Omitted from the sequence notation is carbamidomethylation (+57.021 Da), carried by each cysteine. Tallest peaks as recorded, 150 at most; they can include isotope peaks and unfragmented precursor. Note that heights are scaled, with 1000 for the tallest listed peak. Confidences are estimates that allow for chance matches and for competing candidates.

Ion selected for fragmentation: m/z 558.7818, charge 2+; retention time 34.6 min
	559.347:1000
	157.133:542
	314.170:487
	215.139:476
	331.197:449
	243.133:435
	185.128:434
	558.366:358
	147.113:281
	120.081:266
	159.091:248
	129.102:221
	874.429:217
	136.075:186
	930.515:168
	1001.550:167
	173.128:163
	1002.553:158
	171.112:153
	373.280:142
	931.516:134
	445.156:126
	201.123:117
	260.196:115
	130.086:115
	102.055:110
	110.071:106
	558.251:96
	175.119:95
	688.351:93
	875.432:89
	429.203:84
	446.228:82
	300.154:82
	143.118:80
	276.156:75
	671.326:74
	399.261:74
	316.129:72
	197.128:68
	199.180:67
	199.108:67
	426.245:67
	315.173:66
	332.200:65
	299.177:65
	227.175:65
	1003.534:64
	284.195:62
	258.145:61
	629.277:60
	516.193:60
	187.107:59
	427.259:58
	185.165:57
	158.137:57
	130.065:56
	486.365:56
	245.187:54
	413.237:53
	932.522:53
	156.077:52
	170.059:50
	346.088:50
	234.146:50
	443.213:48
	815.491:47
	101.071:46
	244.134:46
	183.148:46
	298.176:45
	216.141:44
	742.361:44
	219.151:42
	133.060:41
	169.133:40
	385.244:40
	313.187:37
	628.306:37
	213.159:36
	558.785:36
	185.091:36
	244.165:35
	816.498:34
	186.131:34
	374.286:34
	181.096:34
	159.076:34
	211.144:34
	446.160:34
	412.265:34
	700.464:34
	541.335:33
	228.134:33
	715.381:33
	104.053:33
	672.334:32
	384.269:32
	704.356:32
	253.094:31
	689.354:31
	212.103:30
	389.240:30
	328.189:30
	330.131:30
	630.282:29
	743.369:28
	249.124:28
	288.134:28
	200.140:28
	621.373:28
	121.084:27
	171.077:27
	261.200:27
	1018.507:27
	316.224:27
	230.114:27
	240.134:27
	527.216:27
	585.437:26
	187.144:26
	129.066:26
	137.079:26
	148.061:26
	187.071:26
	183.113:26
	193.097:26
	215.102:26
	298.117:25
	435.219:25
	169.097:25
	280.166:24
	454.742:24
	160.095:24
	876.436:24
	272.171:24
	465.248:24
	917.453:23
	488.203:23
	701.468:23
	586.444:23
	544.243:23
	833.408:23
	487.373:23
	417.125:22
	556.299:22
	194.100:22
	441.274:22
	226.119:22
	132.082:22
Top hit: LEWEIDPSK
Confidence: near certain, 99%
Other candidates: -
Modified residues: none
Molecular formula: C51H77N11O17
Cleavages seen: 6 of 8
Organism: Arabidopsis thaliana
Residues whose order the peaks leave open: L1-E2, E4-I5
Assignments:
y3-17 314.170
a2 215.139
y3 331.197
b2 243.133
y1 147.113
imm. W 159.091
y1-18 129.102
y7 874.429
y1-17 130.086
imm. E 102.055
int. EWEI 558.251
y6 688.351
y7 isotope 875.432
y4 446.228
y6-17 671.326
y3-17 isotope 315.173
y3 isotope 332.200
y2 234.146
b2 isotope 244.134
a2 isotope 216.141
y3-18 313.187
prec^2 558.785
y6-17 isotope 672.334
y6 isotope 689.354
y4-17^2 215.102
imm. W isotope 160.095
y7 2nd isotope 876.436
int. WEID 544.243
Probably co-isolated: IADDDVILIK, charge 2, m/z 557.82; its peaks: b2 185.128, y2 260.196, b3 300.154, y3 373.280, y4 486.365, y5 585.437, b6 629.277, y6 700.464, b7 742.361, y7 815.491, y8 930.515, y9 1001.550

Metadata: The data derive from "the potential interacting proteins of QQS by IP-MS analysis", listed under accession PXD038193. Sample from Arabidopsis thaliana. The sample: material: anthers; time: flower stage 12-15; genotype: QQS overexpression (35S:QQS-Flag); extract: anti-FLAG immunoprecipitation. Digestion enzyme: trypsin. How were the spectra acquired? On LTQ, using HCD.